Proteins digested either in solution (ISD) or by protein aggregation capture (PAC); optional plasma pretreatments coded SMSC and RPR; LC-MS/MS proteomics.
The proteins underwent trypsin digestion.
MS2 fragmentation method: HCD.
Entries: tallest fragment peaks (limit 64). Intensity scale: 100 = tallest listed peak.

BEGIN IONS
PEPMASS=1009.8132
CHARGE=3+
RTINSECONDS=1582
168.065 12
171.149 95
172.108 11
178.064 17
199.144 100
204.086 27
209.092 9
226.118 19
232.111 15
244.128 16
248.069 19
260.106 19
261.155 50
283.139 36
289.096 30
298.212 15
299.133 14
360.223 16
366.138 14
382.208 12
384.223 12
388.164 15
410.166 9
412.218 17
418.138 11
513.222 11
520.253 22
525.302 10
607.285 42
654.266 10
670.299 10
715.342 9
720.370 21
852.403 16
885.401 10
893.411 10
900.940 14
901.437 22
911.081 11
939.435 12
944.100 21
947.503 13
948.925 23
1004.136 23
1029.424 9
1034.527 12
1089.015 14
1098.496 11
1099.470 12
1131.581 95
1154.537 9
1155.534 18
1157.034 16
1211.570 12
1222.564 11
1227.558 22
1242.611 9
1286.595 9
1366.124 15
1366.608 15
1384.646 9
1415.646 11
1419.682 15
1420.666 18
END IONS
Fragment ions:
m/z 199.144: b2
m/z 171.149: a2
m/z 1131.581: y11
m/z 261.155: y2
m/z 607.285: y5
m/z 283.139: int(PGQ)
m/z 289.096: int(C[+57.0215]Q)
m/z 948.925: b16++
m/z 1004.136: parent-NH3+++
m/z 901.437: y17++ M+1
m/z 1227.558: b10
m/z 520.253: y4
m/z 720.370: y6
m/z 260.106: int(VC[+57.0215])
m/z 248.069: int(SC[+57.0215])
m/z 226.118: int(QP)
m/z 412.218: int(PSGGI)
m/z 244.128: y2-NH3
m/z 360.223: y3
m/z 852.403: b7
m/z 298.212: b3
m/z 388.164: int(VC[+57.0215]Q)
m/z 232.111: int(VC[+57.0215]-CO)
m/z 1419.682: y13
m/z 900.940: y17++
m/z 299.133: int(PSGG)
m/z 947.503: y9
m/z 1034.527: y10
m/z 939.435: b8
m/z 1099.470: b9
m/z 382.208: int(PGQV)
m/z 418.138: int(C[+57.0215]QE)
m/z 513.222: int(HSC[+57.0215]K)
m/z 525.302: int(PSGGIL)
m/z 670.299: int(PGQVC[+57.0215]Q)
m/z 1242.611: y12-NH3
m/z 1154.537: b21++
m/z 715.342: b6
Best candidate: VVVC[+57.0215]QEHSC[+57.0215]KPGQVC[+57.0215]QPSGGILSC[+57.0215]VNK
Assignment confidence: 99%
Monoisotopic mass: 3026.4195 Da
Bond coverage: 16 of 26
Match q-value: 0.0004
Residues whose order the peaks leave open: C4-E6, P11-V14, C15-Q16, G19-I21, N26-K27